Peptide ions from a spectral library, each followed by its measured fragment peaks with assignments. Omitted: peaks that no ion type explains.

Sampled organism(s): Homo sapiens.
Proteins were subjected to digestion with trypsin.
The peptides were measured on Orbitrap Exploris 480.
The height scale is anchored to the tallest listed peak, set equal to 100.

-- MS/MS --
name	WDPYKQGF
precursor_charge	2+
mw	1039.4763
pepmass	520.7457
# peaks
854.407[8] (y7)
739.379[90] (y6)
722.356[10] (y6-17)
642.325[38] (y5)
574.300[10] (PYKQG internal)
517.278[40] (PYKQ internal)
512.230[6] (precursor-17^2)
504.247[5] (DPYK internal)
479.261[49] (y4)
420.223[6] (YKQ internal)
389.221[28] (PYK internal)
376.151[9] (DPY internal)
370.192[80] (y6^2)
361.681[6] (y6-17^2)
351.167[16] (y3)
333.156[14] (y3-18)
302.114[25] (b2)
274.120[14] (a2)
240.134[4] (y4^2)
223.107[10] (y2)
166.086[32] (y1)
159.092[100] (imm. W)
136.076[23] (imm. Y)
120.081[34] (imm. F)
Match probability: 0.99

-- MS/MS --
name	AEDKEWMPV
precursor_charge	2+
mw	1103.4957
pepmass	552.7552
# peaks
904.430[2] (y7)
890.370[11] (b7)
872.360[2] (b7-18)
862.384[4] (a7)
772.374[2] (y6-17)
771.382[8] (y6-18)
759.335[8] (b6)
573.253[5] (b5)
559.254[3] (DKEW internal)
555.242[6] (b5-18)
447.169[2] (EWM internal)
444.210[3] (b4)
429.161[2] (EWM-18 internal)
346.180[2] (y3)
244.129[4] (DK internal)
215.139[100] (y2)
201.087[6] (b2)
197.128[3] (y2-18)
173.092[7] (a2)
159.092[2] (imm. W)
Match probability: 0.98

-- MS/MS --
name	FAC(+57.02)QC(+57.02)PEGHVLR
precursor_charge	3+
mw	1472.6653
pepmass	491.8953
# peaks
1095.545[3] (y9)
1078.519[3] (y9-17)
967.485[15] (y8)
807.448[38] (y7)
710.395[5] (y6)
663.810[3] (y11^2)
581.354[13] (y5)
539.758[9] (y9-17^2)
539.259[3] (y9-18^2)
524.330[4] (y4)
484.240[10] (y8^2)
475.733[4] (y8-17^2)
449.127[5] (C(+57.02)QC(+57.02) internal)
404.229[13] (y7^2)
387.272[4] (y3)
291.180[4] (y5^2)
289.097[16] (C(+57.02)Q internal)
288.203[3] (y2)
232.076[4] (AC(+57.02) internal)
219.112[5] (b2)
191.118[22] (a2)
175.120[7] (y1)
133.043[23] (imm. C(cam))
120.081[100] (imm. F)
Match probability: 0.99

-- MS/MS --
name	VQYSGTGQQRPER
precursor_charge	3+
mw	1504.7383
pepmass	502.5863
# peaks
1011.493[2] (y9-17)
703.842[9] (y12^2)
695.328[16] (y12-17^2)
639.813[100] (y11^2)
631.301[4] (y11-17^2)
630.808[5] (y11-18^2)
558.282[36] (y10^2)
540.294[2] (y4-17)
514.765[12] (y9^2)
486.252[3] (y8^2)
435.734[3] (y7^2)
401.214[6] (y3)
228.135[16] (b2)
211.107[9] (b2-17)
200.141[2] (a2)
175.119[10] (y1)
136.076[7] (imm. Y)
Match probability: 0.99

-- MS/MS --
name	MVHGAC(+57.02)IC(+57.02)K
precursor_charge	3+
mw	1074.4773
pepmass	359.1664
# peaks
708.317[54] (y6)
656.268[10] (b6)
580.255[23] (y4)
472.724[11] (y8^2)
423.191[65] (y7^2)
420.228[28] (y3)
307.143[90] (y2)
290.635[11] (y4^2)
290.114[11] (y2-17)
289.133[10] (y2-18)
210.621[24] (y3^2)
147.113[39] (y1)
133.043[57] (imm. C(cam))
130.086[27] (y1-17)
129.102[100] (y1-18)
Match probability: 0.99

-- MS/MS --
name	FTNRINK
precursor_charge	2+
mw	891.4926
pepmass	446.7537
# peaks
745.432[32] (y6)
728.408[12] (y6-17)
727.421[5] (y6-18)
644.384[25] (y5)
632.352[5] (b5)
627.358[11] (y5-17)
604.360[4] (a5)
530.335[2] (y4)
519.269[10] (b4)
438.244[3] (precursor-17^2)
437.745[1] (precursor-18^2)
373.220[7] (y6^2)
261.155[7] (y2)
260.136[2] (b4^2)
249.125[4] (b2)
244.129[2] (y2-17)
221.128[17] (a2)
147.113[12] (y1)
130.086[8] (y1-17)
129.102[17] (y1-18)
120.081[100] (imm. F)
Match probability: 0.99